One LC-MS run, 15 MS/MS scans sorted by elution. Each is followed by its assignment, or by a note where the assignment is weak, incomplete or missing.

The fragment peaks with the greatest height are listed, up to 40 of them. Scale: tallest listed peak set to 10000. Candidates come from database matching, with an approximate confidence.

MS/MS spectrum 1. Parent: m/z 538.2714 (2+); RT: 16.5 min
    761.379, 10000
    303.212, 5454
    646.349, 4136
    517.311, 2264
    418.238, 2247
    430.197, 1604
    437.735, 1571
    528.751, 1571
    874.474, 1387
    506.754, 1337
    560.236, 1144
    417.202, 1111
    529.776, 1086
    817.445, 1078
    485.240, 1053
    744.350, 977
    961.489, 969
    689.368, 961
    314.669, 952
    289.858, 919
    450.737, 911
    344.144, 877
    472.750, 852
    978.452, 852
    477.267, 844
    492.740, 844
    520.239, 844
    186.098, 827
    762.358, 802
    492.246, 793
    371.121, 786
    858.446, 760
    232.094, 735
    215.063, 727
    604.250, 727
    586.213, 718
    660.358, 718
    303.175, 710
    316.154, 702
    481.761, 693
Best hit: not identified

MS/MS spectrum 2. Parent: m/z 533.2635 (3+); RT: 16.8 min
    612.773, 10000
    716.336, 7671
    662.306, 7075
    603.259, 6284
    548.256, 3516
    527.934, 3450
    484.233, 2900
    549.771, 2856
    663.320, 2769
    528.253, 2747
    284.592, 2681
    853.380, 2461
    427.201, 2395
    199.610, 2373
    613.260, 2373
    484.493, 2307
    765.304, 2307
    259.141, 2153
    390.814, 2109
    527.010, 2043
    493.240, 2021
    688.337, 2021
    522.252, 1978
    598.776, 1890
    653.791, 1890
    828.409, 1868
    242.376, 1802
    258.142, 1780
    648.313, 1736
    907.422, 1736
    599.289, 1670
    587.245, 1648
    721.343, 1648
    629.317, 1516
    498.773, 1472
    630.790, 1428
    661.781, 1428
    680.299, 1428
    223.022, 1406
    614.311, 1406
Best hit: [Carbamidomethyl]-RMEELHNQEVQK (prob. 0.45) or RM[Carbamidomethyl]EELHNQEVQK (prob. 0.15) or RMEE[Carbamidomethyl]LHNQEVQK (prob. 0.05) or RME[Carbamidomethyl]ELHNQEVQK (prob. 0.05)
These differ only in where the modification sits.
Fragment matches (top candidate):
    612.773, 10000 b9²⁺
    716.336, 7671 b5
    662.306, 7075 b10²⁺
    603.259, 6284 b4
    548.256, 3516 b8²⁺
    527.934, 3450 unknown
    484.233, 2900 unknown
    549.771, 2856 unknown
    663.320, 2769 unknown
    528.253, 2747 unknown
    284.592, 2681 unknown
    853.380, 2461 unknown
    427.201, 2395 b6²⁺
    199.610, 2373 unknown
    613.260, 2373 unknown
    484.493, 2307 unknown
    765.304, 2307 unknown
    259.141, 2153 unknown
    390.814, 2109 unknown
    527.010, 2043 unknown
    493.240, 2021 unknown
    688.337, 2021 a5
    522.252, 1978 unknown
    598.776, 1890 unknown
    653.791, 1890 b10-NH3²⁺
    828.409, 1868 unknown
    242.376, 1802 unknown
    258.142, 1780 y2-NH3
    648.313, 1736 unknown
    907.422, 1736 unknown
    599.289, 1670 unknown
    587.245, 1648 unknown
    721.343, 1648 unknown
    629.317, 1516 unknown
    498.773, 1472 unknown
    630.790, 1428 unknown
    661.781, 1428 unknown
    680.299, 1428 unknown
    223.022, 1406 unknown
    614.311, 1406 y5-NH3

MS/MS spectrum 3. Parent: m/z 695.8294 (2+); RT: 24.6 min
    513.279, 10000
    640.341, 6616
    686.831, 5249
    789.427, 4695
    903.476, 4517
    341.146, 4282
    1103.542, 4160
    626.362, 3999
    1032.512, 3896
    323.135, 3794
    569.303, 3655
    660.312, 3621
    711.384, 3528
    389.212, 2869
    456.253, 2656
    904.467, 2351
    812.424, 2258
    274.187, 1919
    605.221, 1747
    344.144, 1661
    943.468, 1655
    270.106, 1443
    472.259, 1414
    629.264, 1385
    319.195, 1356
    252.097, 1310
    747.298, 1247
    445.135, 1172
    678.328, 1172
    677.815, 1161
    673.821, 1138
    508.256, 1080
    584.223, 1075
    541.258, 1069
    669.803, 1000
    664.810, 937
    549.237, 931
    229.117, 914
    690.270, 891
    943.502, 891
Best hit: [Carbamidomethyl]-ETAENYLGHTAK (prob. 0.55) or E[Carbamidomethyl]TAENYLGHTAK (prob. 0.10)
These differ only in where the modification sits.
Fragment matches (top candidate):
    513.279, 10000 y5
    640.341, 6616 unknown
    686.831, 5249 precursor-H2O²⁺
    789.427, 4695 y7
    903.476, 4517 y8
    341.146, 4282 b3-H2O
    1103.542, 4160 y10
    626.362, 3999 y6
    1032.512, 3896 y9
    323.135, 3794 unknown
    569.303, 3655 unknown
    660.312, 3621 unknown
    711.384, 3528 unknown
    389.212, 2869 unknown
    456.253, 2656 y4
    904.467, 2351 unknown
    812.424, 2258 unknown
    274.187, 1919 unknown
    605.221, 1747 unknown
    344.144, 1661 unknown
    943.468, 1655 unknown
    270.106, 1443 b2-H2O
    472.259, 1414 unknown
    629.264, 1385 unknown
    319.195, 1356 y3
    252.097, 1310 unknown
    747.298, 1247 b6-H2O
    445.135, 1172 unknown
    678.328, 1172 unknown
    677.815, 1161 unknown
    673.821, 1138 unknown
    508.256, 1080 y9-NH3²⁺
    584.223, 1075 b5-H2O
    541.258, 1069 unknown
    669.803, 1000 unknown
    664.810, 937 unknown
    549.237, 931 unknown
    229.117, 914 unknown
    690.270, 891 unknown
    943.502, 891 unknown

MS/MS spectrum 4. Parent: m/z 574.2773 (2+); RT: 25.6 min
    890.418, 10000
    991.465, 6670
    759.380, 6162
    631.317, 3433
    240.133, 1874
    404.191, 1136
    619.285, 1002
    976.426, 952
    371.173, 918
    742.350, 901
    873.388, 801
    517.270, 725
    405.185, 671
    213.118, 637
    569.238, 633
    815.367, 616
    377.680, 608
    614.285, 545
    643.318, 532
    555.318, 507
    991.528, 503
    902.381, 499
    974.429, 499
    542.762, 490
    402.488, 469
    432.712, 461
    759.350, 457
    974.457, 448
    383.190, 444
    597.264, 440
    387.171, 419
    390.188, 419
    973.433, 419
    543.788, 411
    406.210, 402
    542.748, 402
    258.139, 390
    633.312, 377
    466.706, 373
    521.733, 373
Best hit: [Carbamidomethyl]-VTMQNLNDR (prob. 0.85)
Molecular formula: C45H78N16O17S
Matched intensity: 71%
Fragment matches:
    890.418, 10000 y7
    991.465, 6670 y8
    759.380, 6162 y6
    631.317, 3433 y5
    240.133, 1874 b2-H2O
    404.191, 1136 y3
    619.285, 1002 unknown
    976.426, 952 unknown
    371.173, 918 b3-H2O
    742.350, 901 y6-NH3
    873.388, 801 y7-NH3
    517.270, 725 y4
    405.185, 671 unknown
    213.118, 637 unknown
    569.238, 633 unknown
    815.367, 616 unknown
    377.680, 608 unknown
    614.285, 545 y5-NH3
    643.318, 532 unknown
    555.318, 507 unknown
    991.528, 503 unknown
    902.381, 499 unknown
    974.429, 499 y8-NH3
    542.762, 490 unknown
    402.488, 469 unknown
    432.712, 461 unknown
    759.350, 457 unknown
    974.457, 448 unknown
    383.190, 444 unknown
    597.264, 440 unknown
    387.171, 419 unknown
    390.188, 419 unknown
    973.433, 419 b8
    543.788, 411 unknown
    406.210, 402 unknown
    542.748, 402 unknown
    258.139, 390 unknown
    633.312, 377 unknown
    466.706, 373 unknown
    521.733, 373 unknown

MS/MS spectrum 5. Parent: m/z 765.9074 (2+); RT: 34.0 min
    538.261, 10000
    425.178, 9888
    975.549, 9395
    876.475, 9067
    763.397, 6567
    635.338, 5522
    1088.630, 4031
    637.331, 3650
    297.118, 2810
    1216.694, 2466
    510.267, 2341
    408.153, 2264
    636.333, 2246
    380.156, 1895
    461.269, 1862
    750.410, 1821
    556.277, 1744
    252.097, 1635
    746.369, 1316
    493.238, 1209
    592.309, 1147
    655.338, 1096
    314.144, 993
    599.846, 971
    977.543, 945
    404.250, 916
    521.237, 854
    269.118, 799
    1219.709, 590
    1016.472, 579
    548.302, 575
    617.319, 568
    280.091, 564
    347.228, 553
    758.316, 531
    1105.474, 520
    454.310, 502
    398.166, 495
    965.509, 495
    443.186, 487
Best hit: E[Carbamidomethyl]QQIVIQSSGGLSK (prob. 0.40) or [Carbamidomethyl]-EQQIVIQSSGGLSK (prob. 0.10)
These differ only in where the modification sits.
Fragment matches (top candidate):
    538.261, 10000 b4-H2O
    425.178, 9888 b3-H2O
    975.549, 9395 y10
    876.475, 9067 y9
    763.397, 6567 y8
    635.338, 5522 y7
    1088.630, 4031 y11
    637.331, 3650 b5-H2O
    297.118, 2810 b2-H2O
    1216.694, 2466 y12
    510.267, 2341 unknown
    408.153, 2264 unknown
    636.333, 2246 unknown
    380.156, 1895 unknown
    461.269, 1862 y5
    750.410, 1821 b6-H2O
    556.277, 1744 b4
    252.097, 1635 unknown
    746.369, 1316 y8-NH3
    493.238, 1209 unknown
    592.309, 1147 unknown
    655.338, 1096 b5
    314.144, 993 unknown
    599.846, 971 y12-H2O²⁺
    977.543, 945 unknown
    404.250, 916 y4
    521.237, 854 unknown
    269.118, 799 unknown
    1219.709, 590 unknown
    1016.472, 579 unknown
    548.302, 575 y6
    617.319, 568 y7-H2O
    280.091, 564 unknown
    347.228, 553 y3
    758.316, 531 unknown
    1105.474, 520 unknown
    454.310, 502 unknown
    398.166, 495 unknown
    965.509, 495 b8-H2O
    443.186, 487 b3

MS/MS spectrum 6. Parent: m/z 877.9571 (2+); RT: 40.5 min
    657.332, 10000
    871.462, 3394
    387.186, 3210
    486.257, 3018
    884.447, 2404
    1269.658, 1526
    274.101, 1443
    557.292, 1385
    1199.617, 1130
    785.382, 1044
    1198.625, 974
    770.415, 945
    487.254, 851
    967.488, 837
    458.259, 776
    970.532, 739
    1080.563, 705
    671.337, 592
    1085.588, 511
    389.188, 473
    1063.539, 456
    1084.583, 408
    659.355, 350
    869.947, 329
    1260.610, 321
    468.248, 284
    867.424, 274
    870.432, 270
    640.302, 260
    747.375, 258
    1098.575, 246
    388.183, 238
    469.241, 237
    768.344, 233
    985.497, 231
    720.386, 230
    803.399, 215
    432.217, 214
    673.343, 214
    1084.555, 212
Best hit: [Carbamidomethyl]-SELVANNVTLPAGEQR (prob. 0.60) or SE[Carbamidomethyl]LVANNVTLPAGEQR (prob. 0.10)
These differ only in where the modification sits.
Fragment matches (top candidate):
    657.332, 10000 y6
    871.462, 3394 y8
    387.186, 3210 b3
    486.257, 3018 b4
    884.447, 2404 b8
    1269.658, 1526 y12
    274.101, 1443 b2
    557.292, 1385 b5
    1199.617, 1130 unknown
    785.382, 1044 b7
    1198.625, 974 y11
    770.415, 945 y7
    487.254, 851 unknown
    967.488, 837 b9-H2O
    458.259, 776 a4
    970.532, 739 y9
    1080.563, 705 b10-H2O
    671.337, 592 b6
    1085.588, 511 y10+i
    389.188, 473 unknown
    1063.539, 456 unknown
    1084.583, 408 y10
    659.355, 350 unknown
    869.947, 329 unknown
    1260.610, 321 unknown
    468.248, 284 b4-H2O
    867.424, 274 b8-NH3
    870.432, 270 unknown
    640.302, 260 y6-NH3
    747.375, 258 unknown
    1098.575, 246 b10
    388.183, 238 unknown
    469.241, 237 unknown
    768.344, 233 b7-NH3
    985.497, 231 b9
    720.386, 230 unknown
    803.399, 215 unknown
    432.217, 214 y3
    673.343, 214 unknown
    1084.555, 212 unknown

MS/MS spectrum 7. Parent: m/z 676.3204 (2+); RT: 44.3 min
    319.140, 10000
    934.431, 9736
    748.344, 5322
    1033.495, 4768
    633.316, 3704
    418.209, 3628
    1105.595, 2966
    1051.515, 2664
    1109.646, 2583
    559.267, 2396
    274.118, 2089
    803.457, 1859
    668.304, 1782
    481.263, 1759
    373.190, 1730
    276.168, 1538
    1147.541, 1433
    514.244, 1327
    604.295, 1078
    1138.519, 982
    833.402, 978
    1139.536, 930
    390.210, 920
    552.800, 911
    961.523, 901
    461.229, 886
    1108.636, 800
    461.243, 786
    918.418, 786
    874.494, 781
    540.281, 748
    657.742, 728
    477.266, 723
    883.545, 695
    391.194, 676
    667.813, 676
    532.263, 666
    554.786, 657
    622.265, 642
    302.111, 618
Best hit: [Carbamidomethyl]-FNVWDTAGQEK (prob. 0.85)
Molecular formula: C60H86N16O20
Matched intensity: 55%
Source protein: GTP-binding nuclear protein Ran (RAN, P62826)
Fragment matches:
    319.140, 10000 b2
    934.431, 9736 y8
    748.344, 5322 y7
    1033.495, 4768 y9
    633.316, 3704 y6
    418.209, 3628 b3
    1105.595, 2966 unknown
    1051.515, 2664 unknown
    1109.646, 2583 unknown
    559.267, 2396 unknown
    274.118, 2089 unknown
    803.457, 1859 unknown
    668.304, 1782 unknown
    481.263, 1759 unknown
    373.190, 1730 unknown
    276.168, 1538 unknown
    1147.541, 1433 y10
    514.244, 1327 unknown
    604.295, 1078 b4
    1138.519, 982 unknown
    833.402, 978 unknown
    1139.536, 930 unknown
    390.210, 920 a3
    552.800, 911 unknown
    961.523, 901 unknown
    461.229, 886 y4
    1108.636, 800 unknown
    461.243, 786 unknown
    918.418, 786 unknown
    874.494, 781 unknown
    540.281, 748 unknown
    657.742, 728 unknown
    477.266, 723 unknown
    883.545, 695 unknown
    391.194, 676 unknown
    667.813, 676 precursor-NH3²⁺
    532.263, 666 y5
    554.786, 657 unknown
    622.265, 642 unknown
    302.111, 618 b2-NH3

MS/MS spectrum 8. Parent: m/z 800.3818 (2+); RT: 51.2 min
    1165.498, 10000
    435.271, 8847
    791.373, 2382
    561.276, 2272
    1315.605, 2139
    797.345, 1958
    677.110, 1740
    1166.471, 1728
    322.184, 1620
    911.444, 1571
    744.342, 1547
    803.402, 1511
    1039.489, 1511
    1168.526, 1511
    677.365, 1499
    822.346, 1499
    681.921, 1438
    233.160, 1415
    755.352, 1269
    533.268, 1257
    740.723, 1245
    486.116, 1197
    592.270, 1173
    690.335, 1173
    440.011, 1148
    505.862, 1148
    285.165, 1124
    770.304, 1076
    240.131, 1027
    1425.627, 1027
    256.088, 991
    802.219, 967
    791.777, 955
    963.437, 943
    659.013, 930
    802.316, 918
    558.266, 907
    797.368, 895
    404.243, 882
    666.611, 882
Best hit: [Carbamidomethyl]-ARFEELC[Carbamidomethyl]SDLFR (prob. 0.70)
Fragment matches:
    1165.498, 10000 b9
    435.271, 8847 y3
    791.373, 2382 precursor-H2O²⁺
    561.276, 2272 b4
    1315.605, 2139 y10
    797.345, 1958 unknown
    677.110, 1740 unknown
    1166.471, 1728 unknown
    322.184, 1620 y2
    911.444, 1571 unknown
    744.342, 1547 unknown
    803.402, 1511 b6
    1039.489, 1511 y8
    1168.526, 1511 y9
    677.365, 1499 unknown
    822.346, 1499 unknown
    681.921, 1438 unknown
    233.160, 1415 unknown
    755.352, 1269 unknown
    533.268, 1257 y4-NH3
    740.723, 1245 unknown
    486.116, 1197 unknown
    592.270, 1173 unknown
    690.335, 1173 unknown
    440.011, 1148 unknown
    505.862, 1148 unknown
    285.165, 1124 b2
    770.304, 1076 unknown
    240.131, 1027 unknown
    1425.627, 1027 b11
    256.088, 991 unknown
    802.219, 967 unknown
    791.777, 955 unknown
    963.437, 943 b7
    659.013, 930 unknown
    802.316, 918 unknown
    558.266, 907 unknown
    797.368, 895 y6
    404.243, 882 a3
    666.611, 882 unknown

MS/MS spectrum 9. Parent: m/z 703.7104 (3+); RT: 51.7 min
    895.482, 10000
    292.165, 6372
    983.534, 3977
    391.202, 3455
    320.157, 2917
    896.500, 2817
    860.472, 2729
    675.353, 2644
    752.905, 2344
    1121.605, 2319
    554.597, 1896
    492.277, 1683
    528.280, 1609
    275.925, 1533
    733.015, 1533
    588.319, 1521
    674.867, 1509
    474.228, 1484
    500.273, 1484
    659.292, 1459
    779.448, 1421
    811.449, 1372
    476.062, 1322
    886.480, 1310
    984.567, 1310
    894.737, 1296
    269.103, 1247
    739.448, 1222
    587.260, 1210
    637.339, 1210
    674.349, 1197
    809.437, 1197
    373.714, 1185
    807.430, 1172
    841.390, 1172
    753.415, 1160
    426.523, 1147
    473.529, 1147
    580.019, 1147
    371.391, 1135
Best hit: [Carbamidomethyl]-YVATLGVEVHPLVFHTNR (prob. 0.70)
Fragment matches:
    895.482, 10000 y16²⁺
    292.165, 6372 a2
    983.534, 3977 y8
    391.202, 3455 b3
    320.157, 2917 b2
    896.500, 2817 unknown
    860.472, 2729 b15²⁺
    675.353, 2644 unknown
    752.905, 2344 y13²⁺
    1121.605, 2319 unknown
    554.597, 1896 unknown
    492.277, 1683 y8²⁺
    528.280, 1609 unknown
    275.925, 1533 unknown
    733.015, 1533 unknown
    588.319, 1521 unknown
    674.867, 1509 y11²⁺
    474.228, 1484 b4-H2O
    500.273, 1484 unknown
    659.292, 1459 unknown
    779.448, 1421 unknown
    811.449, 1372 unknown
    476.062, 1322 unknown
    886.480, 1310 y7
    984.567, 1310 unknown
    894.737, 1296 unknown
    269.103, 1247 unknown
    739.448, 1222 unknown
    587.260, 1210 unknown
    637.339, 1210 unknown
    674.349, 1197 y5
    809.437, 1197 y14²⁺
    373.714, 1185 unknown
    807.430, 1172 unknown
    841.390, 1172 unknown
    753.415, 1160 unknown
    426.523, 1147 unknown
    473.529, 1147 unknown
    580.019, 1147 unknown
    371.391, 1135 unknown

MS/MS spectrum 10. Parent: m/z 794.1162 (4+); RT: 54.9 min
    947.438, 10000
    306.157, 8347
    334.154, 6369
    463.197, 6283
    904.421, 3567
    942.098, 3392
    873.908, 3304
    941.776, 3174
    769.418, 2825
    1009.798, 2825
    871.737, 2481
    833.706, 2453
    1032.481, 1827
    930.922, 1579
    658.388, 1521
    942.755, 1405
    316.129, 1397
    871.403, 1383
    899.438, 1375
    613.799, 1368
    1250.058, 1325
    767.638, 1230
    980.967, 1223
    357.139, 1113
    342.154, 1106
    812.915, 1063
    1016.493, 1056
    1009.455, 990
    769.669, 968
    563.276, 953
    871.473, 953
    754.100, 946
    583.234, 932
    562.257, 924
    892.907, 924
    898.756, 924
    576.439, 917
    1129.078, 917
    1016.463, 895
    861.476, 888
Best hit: FWEVISDEHGIDPTGTYH[Carbamidomethyl]GDSDLQLER (prob. 0.35)
Fragment matches:
    947.438, 10000 y25³⁺
    306.157, 8347 a2
    334.154, 6369 b2
    463.197, 6283 b3
    904.421, 3567 y24³⁺
    942.098, 3392 unknown
    873.908, 3304 unknown
    941.776, 3174 unknown
    769.418, 2825 unknown
    1009.798, 2825 y26³⁺+i
    871.737, 2481 y23³⁺+i
    833.706, 2453 y22³⁺
    1032.481, 1827 y9
    930.922, 1579 y16²⁺
    658.388, 1521 y5
    942.755, 1405 unknown
    316.129, 1397 internal-WE
    871.403, 1383 y23³⁺
    899.438, 1375 unknown
    613.799, 1368 y10²⁺
    1250.058, 1325 y22²⁺
    767.638, 1230 unknown
    980.967, 1223 unknown
    357.139, 1113 unknown
    342.154, 1106 unknown
    812.915, 1063 unknown
    1016.493, 1056 unknown
    1009.455, 990 y26³⁺
    769.669, 968 unknown
    563.276, 953 unknown
    871.473, 953 unknown
    754.100, 946 unknown
    583.234, 932 unknown
    562.257, 924 b4
    892.907, 924 b16²⁺
    898.756, 924 unknown
    576.439, 917 unknown
    1129.078, 917 unknown
    1016.463, 895 unknown
    861.476, 888 unknown

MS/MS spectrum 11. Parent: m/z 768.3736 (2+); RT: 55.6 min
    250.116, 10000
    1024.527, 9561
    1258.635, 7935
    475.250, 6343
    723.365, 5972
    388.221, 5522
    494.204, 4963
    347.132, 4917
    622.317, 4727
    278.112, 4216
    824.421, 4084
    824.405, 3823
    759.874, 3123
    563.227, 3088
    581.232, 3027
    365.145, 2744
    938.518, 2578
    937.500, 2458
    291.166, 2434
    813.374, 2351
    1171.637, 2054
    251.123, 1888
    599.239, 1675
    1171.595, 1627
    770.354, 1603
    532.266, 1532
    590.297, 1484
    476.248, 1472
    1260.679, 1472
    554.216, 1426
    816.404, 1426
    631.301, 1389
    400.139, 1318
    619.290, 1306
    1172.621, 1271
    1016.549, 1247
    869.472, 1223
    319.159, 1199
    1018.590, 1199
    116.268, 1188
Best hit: [Carbamidomethyl]-GYSFSLTTFSPSGK (prob. 0.70)
Fragment matches:
    250.116, 10000 a2
    1024.527, 9561 y10
    1258.635, 7935 y12
    475.250, 6343 y5
    723.365, 5972 y7
    388.221, 5522 y4
    494.204, 4963 b4-H2O
    347.132, 4917 b3-H2O
    622.317, 4727 y6
    278.112, 4216 b2
    824.421, 4084 y8
    824.405, 3823 unknown
    759.874, 3123 unknown
    563.227, 3088 unknown
    581.232, 3027 b5-H2O
    365.145, 2744 b3
    938.518, 2578 unknown
    937.500, 2458 y9
    291.166, 2434 y3
    813.374, 2351 b7
    1171.637, 2054 unknown
    251.123, 1888 unknown
    599.239, 1675 b5
    1171.595, 1627 y11
    770.354, 1603 unknown
    532.266, 1532 unknown
    590.297, 1484 unknown
    476.248, 1472 unknown
    1260.679, 1472 unknown
    554.216, 1426 unknown
    816.404, 1426 unknown
    631.301, 1389 unknown
    400.139, 1318 unknown
    619.290, 1306 unknown
    1172.621, 1271 unknown
    1016.549, 1247 unknown
    869.472, 1223 unknown
    319.159, 1199 unknown
    1018.590, 1199 unknown
    116.268, 1188 unknown

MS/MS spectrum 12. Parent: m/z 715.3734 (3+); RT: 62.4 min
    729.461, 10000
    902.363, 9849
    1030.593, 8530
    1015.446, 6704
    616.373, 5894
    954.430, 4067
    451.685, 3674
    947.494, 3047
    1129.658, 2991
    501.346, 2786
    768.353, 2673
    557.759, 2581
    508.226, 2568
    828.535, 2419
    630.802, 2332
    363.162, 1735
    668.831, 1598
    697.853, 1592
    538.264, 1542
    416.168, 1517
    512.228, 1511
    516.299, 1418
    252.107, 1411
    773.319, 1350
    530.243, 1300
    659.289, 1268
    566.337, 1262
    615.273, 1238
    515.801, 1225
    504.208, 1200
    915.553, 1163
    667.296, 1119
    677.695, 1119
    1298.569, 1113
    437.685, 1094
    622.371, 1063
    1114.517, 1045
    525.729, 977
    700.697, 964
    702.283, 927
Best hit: GH[Carbamidomethyl]YTEGAELVDSVLDVVRK (prob. 0.40) or [Carbamidomethyl]-GHYTEGAELVDSVLDVVRK (prob. 0.25)
These differ only in where the modification sits.
Fragment matches (top candidate):
    729.461, 10000 y6
    902.363, 9849 b8
    1030.593, 8530 y9
    1015.446, 6704 b9
    616.373, 5894 y5
    954.430, 4067 unknown
    451.685, 3674 b8²⁺
    947.494, 3047 unknown
    1129.658, 2991 y10
    501.346, 2786 y4
    768.353, 2673 unknown
    557.759, 2581 b10²⁺
    508.226, 2568 b9²⁺
    828.535, 2419 y7
    630.802, 2332 unknown
    363.162, 1735 unknown
    668.831, 1598 unknown
    697.853, 1592 unknown
    538.264, 1542 unknown
    416.168, 1517 unknown
    512.228, 1511 unknown
    516.299, 1418 y9²⁺+i
    252.107, 1411 b2
    773.319, 1350 b7
    530.243, 1300 unknown
    659.289, 1268 unknown
    566.337, 1262 unknown
    615.273, 1238 b11²⁺
    515.801, 1225 y9²⁺
    504.208, 1200 unknown
    915.553, 1163 y8
    667.296, 1119 unknown
    677.695, 1119 unknown
    1298.569, 1113 b12-H2O
    437.685, 1094 unknown
    622.371, 1063 unknown
    1114.517, 1045 b10
    525.729, 977 unknown
    700.697, 964 unknown
    702.283, 927 b6

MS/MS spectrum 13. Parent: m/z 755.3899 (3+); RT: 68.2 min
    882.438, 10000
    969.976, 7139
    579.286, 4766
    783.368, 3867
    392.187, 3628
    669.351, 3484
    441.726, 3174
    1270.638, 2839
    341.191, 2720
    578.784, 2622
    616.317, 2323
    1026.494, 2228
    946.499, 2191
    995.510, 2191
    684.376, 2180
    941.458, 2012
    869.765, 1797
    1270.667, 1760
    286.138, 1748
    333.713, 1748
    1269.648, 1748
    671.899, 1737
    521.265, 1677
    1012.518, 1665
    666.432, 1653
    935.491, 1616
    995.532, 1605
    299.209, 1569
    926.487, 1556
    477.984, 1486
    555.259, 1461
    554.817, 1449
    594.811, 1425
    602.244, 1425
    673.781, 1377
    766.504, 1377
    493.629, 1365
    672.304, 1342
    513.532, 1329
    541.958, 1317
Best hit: [Carbamidomethyl]-TRLQQELDDLLVDLDHQR (prob. 0.25)
Fragment matches:
    882.438, 10000 y7
    969.976, 7139 unknown
    579.286, 4766 unknown
    783.368, 3867 y6
    392.187, 3628 y6²⁺
    669.351, 3484 unknown
    441.726, 3174 y7²⁺
    1270.638, 2839 unknown
    341.191, 2720 unknown
    578.784, 2622 b9²⁺
    616.317, 2323 unknown
    1026.494, 2228 unknown
    946.499, 2191 unknown
    995.510, 2191 unknown
    684.376, 2180 b5
    941.458, 2012 unknown
    869.765, 1797 unknown
    1270.667, 1760 unknown
    286.138, 1748 unknown
    333.713, 1748 unknown
    1269.648, 1748 b10
    671.899, 1737 unknown
    521.265, 1677 b8²⁺
    1012.518, 1665 unknown
    666.432, 1653 unknown
    935.491, 1616 unknown
    995.532, 1605 y8
    299.209, 1569 unknown
    926.487, 1556 unknown
    477.984, 1486 unknown
    555.259, 1461 y4
    554.817, 1449 y9²⁺
    594.811, 1425 unknown
    602.244, 1425 unknown
    673.781, 1377 unknown
    766.504, 1377 unknown
    493.629, 1365 unknown
    672.304, 1342 unknown
    513.532, 1329 unknown
    541.958, 1317 unknown

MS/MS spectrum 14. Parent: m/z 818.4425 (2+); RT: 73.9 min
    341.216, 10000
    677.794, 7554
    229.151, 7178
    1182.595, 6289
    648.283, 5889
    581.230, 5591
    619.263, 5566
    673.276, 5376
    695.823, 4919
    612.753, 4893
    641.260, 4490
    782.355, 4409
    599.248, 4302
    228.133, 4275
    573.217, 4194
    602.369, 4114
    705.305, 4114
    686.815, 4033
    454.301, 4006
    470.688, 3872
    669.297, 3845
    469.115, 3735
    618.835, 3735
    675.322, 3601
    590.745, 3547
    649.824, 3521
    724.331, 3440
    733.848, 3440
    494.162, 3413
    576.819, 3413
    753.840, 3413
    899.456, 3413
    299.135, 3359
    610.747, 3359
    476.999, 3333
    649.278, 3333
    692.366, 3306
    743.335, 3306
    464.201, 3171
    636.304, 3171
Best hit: [Carbamidomethyl]-GLLLFVDEADAFLR (prob. 0.40)
Fragment matches:
    341.216, 10000 b3
    677.794, 7554 unknown
    229.151, 7178 unknown
    1182.595, 6289 unknown
    648.283, 5889 unknown
    581.230, 5591 unknown
    619.263, 5566 unknown
    673.276, 5376 unknown
    695.823, 4919 unknown
    612.753, 4893 unknown
    641.260, 4490 unknown
    782.355, 4409 unknown
    599.248, 4302 unknown
    228.133, 4275 b2
    573.217, 4194 unknown
    602.369, 4114 unknown
    705.305, 4114 unknown
    686.815, 4033 unknown
    454.301, 4006 b4
    470.688, 3872 unknown
    669.297, 3845 unknown
    469.115, 3735 unknown
    618.835, 3735 unknown
    675.322, 3601 unknown
    590.745, 3547 unknown
    649.824, 3521 unknown
    724.331, 3440 unknown
    733.848, 3440 unknown
    494.162, 3413 unknown
    576.819, 3413 unknown
    753.840, 3413 unknown
    899.456, 3413 unknown
    299.135, 3359 unknown
    610.747, 3359 unknown
    476.999, 3333 unknown
    649.278, 3333 unknown
    692.366, 3306 y6
    743.335, 3306 unknown
    464.201, 3171 unknown
    636.304, 3171 unknown

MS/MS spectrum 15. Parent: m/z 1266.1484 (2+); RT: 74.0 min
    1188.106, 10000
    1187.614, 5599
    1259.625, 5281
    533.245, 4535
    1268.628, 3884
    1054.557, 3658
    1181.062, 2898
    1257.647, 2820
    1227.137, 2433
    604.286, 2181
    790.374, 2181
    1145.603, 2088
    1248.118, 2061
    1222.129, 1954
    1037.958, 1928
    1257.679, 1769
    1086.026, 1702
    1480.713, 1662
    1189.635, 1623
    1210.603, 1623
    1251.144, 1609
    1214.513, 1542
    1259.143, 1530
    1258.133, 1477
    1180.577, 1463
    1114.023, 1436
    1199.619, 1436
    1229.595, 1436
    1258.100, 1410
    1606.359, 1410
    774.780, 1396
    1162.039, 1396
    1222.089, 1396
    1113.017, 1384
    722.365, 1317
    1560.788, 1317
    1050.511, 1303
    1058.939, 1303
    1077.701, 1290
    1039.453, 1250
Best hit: no confident match

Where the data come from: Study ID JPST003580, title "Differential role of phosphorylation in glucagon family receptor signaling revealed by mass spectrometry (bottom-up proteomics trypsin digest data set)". Sample from Homo sapiens. Conditions of this sample: strain: FreeStyle 293-F; material: cells; treatment: GIP (1-42); dose: 1 µM; time: 10 min. Cleaved with trypsin.